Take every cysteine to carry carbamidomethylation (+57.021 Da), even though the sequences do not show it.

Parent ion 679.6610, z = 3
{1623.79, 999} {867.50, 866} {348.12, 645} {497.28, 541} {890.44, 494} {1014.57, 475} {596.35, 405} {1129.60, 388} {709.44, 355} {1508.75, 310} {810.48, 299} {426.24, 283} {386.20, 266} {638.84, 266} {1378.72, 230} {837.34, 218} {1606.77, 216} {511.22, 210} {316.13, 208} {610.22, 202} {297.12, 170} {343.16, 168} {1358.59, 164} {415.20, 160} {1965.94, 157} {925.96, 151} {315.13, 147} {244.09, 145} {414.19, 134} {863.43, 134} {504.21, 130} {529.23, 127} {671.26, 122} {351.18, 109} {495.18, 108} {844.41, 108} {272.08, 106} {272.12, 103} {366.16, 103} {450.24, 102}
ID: ADAGVDMTFDFGTLVAHAAK - 0.99
Molecular formula: C90H137N23O29S
Precursor mass error: -3.0 ppm
Source protein: Fumarylacetoacetase superfamily protein (CCNA_02614, A0A0H3CB03)
Position in protein: 230-249
Order taken from the database: M7-T8, H17-K20
Fragment annotation: {"426.24": "y4", "497.28": "y5", "596.35": "y6", "709.44": "y7", "810.48": "y8", "867.50": "y9", "1014.57": "y10", "1129.60": "y11", "638.84": "y12++", "1508.75": "y14", "1623.79": "y15", "890.44": "y17++", "925.96": "y18++", "1965.94": "y19", "315.13": "b4", "414.19": "b5", "529.23": "b6", "1606.77": "y15-NH3", "297.12": "b4-H2O", "511.22": "b6-H2O", "386.20": "a5", "272.12": "internal GVD", "343.16": "internal DAGV", "348.12": "internal DMT", "351.18": "internal AHAA"}

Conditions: The biological source of the sample is Caulobacter vibrioides NA1000. The sample: strain: NA1000; material: whole cells. Protease for the digest: trypsin. Spectra from timsTOF Pro.